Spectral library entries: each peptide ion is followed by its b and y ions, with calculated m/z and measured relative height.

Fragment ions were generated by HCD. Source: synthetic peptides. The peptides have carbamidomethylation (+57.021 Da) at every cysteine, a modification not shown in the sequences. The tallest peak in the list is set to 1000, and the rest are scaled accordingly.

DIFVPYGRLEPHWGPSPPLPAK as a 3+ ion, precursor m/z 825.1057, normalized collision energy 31
147.113/268 y1
159.090/106 imm W
218.150/55 y2
229.118/614 b2
315.203/454 y3
376.187/604 b3
622.392/192 y6
642.348/162 y12 2+
712.870/105 b12 2+
735.371/72 b6
806.477/122 y8
834.420/136 b14 2+
863.499/242 y9
926.462/99 b16 2+
951.505/151 y17 2+
1000.031/1000 y18 2+
1023.515/165 b18 2+
1049.565/268 y19 2+
1049.578/268 y10
1080.057/95 b19 2+
1123.099/154 y20 2+
1190.620/256 b10
1424.732/95 b12

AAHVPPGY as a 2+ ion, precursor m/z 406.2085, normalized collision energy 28
143.081/7 b2
182.081/1000 y1
238.634/177 b5 2+
239.103/88 y2
280.140/468 b3
287.161/59 b6 2+
315.672/15 b7 2+
336.155/243 y3
379.209/900 b4
433.208/328 y4
476.262/552 b5
573.314/31 b6
630.336/362 b7
740.373/13 y7

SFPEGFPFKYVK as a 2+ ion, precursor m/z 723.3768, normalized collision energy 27
147.113/28 y1
235.108/43 b2
246.181/14 y2
332.160/6 b3
391.234/3 y6 2+
409.245/17 y3
461.203/4 b4
493.279/11 y8 2+
518.225/5 b5
537.340/7 y4
557.800/12 y9 2+
606.327/1000 y10 2+
665.293/7 b6
679.861/29 y11 2+
684.408/3 y5
781.461/126 y6
928.529/18 y7
985.551/105 y8
1037.509/3 b9
1114.593/47 y9
1200.572/9 b10
1211.646/178 y10
1299.641/15 b11

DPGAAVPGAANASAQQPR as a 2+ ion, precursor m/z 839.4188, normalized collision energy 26
213.087/10 b2
270.108/25 b3
272.172/22 y2
341.146/60 b4
400.230/11 y3
412.183/281 b5
511.251/481 b6
584.297/172 y12 2+
599.326/7 y5
608.304/8 b7
633.831/45 y13 2+
686.358/17 y6
736.362/13 b9
757.395/7 y7
781.905/10 y17 2+
807.400/9 b10
871.438/21 y8
942.475/31 y9
1013.512/15 y10
1070.534/22 y11
1150.549/19 b14
1167.587/1000 y12
1266.655/62 y13
1337.692/46 y14

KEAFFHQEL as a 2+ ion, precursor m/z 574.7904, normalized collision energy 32
132.102/245 y1
258.145/142 b2
261.145/39 y2
329.182/112 b3
380.692/277 b6 2+
389.203/421 y3
444.722/538 b7 2+
476.250/102 b4
509.243/543 b8 2+
526.262/504 y4
623.319/185 b5
673.330/242 y5
760.378/1000 b6
820.399/170 y6
888.436/148 b7
891.436/517 y7
1020.479/405 y8

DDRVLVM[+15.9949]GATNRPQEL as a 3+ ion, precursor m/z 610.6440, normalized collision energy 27
132.102/653 y1
349.695/107 b6 2+
423.213/364 b7 2+
429.227/67 y7 2+
451.724/417 b8 2+
487.242/212 b9 2+
537.766/115 b10 2+
566.774/182 y10 2+
599.315/790 b5
642.357/192 y5
672.838/362 b12 2+
672.851/362 y12 2+
698.383/985 b6
756.400/424 y6
785.394/549 b14 2+
845.419/192 b7
849.915/724 b15 2+
857.448/1000 y7
902.440/377 b8
928.485/127 y8
973.477/119 b9
985.506/451 y9

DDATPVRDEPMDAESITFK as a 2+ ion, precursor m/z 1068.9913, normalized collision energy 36
147.113/832 y1
231.061/371 b2
294.181/1000 y2
302.098/513 b3
395.229/962 y3
403.146/570 b4
508.313/99 y4
595.345/299 y5
707.301/133 b13 2+
795.425/123 y7
870.395/248 b8
999.438/733 b9
1011.478/298 y18 2+
1041.492/76 y9
1138.545/94 y10
1227.531/436 b11
1342.558/927 b12
1413.595/250 b13
1542.638/236 b14
1629.670/136 b15